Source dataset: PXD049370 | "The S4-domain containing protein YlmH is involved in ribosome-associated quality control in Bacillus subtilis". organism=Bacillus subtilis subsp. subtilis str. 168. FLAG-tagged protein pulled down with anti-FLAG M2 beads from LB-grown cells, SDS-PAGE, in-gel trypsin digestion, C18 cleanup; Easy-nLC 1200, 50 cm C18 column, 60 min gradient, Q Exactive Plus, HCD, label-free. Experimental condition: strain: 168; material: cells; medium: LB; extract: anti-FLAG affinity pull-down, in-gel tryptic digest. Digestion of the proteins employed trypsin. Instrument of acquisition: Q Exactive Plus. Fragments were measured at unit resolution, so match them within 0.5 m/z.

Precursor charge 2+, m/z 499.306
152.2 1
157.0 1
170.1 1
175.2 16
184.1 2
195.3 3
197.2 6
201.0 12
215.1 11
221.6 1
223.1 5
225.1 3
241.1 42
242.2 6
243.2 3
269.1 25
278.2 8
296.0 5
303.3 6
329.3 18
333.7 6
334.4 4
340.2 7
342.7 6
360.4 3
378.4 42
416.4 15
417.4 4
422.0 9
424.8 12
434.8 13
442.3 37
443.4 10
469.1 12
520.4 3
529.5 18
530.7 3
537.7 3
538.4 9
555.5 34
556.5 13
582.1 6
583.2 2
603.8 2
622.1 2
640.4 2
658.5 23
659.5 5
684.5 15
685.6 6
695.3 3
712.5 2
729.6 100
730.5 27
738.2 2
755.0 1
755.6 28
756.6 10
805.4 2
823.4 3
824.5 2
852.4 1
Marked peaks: no ion series assigned
ID: no peptide assigned